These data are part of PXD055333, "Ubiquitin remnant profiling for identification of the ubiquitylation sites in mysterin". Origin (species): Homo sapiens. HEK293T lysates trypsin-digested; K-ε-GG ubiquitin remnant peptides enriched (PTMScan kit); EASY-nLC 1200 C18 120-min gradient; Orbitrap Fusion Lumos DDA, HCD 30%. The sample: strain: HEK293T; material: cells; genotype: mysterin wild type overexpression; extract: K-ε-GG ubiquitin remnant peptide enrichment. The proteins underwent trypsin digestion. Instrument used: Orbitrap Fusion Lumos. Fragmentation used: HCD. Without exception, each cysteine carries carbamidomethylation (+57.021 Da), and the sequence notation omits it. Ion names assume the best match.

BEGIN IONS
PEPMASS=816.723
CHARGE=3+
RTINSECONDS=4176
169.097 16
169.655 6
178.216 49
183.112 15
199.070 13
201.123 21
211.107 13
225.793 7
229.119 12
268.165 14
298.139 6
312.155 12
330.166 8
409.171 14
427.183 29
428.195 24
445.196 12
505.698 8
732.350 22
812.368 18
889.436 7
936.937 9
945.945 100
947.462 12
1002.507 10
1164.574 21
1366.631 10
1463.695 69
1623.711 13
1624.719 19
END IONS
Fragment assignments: y(9) = 1164.574, y(11) +SD = 1366.631, y(12) +P = 1463.695, y(12) 2+ = 732.350, y(13) +C = 1623.711, y(13) 2+ = 812.368, y(16) 2+ +PAV = 945.945, y(17) 2+ +L = 1002.507, b(2) +EV = 229.119, b(4) +ES = 445.196, y(16)-H2O 2+ = 936.937, b(2)-H2O = 211.107, b(4)-H2O = 427.183, a(2) = 201.123, a(3) = 330.166, internal PA = 169.097, internal PAV = 268.165, internal PAVC = 428.195, y(13) 13C = 1624.719
Proposed peptides:
#1 EVESLPAVCPSDGCTWK(+114.04)GTLK - 70%
#2 EVESLPAVCPSDGCTWKGTLK(+114.04) - 15%
Localization is not certain.
Protein match: TNF receptor-associated factor 2 (TRAF2, Q12933) | Protein positions: 99-119 | Organism: Homo sapiens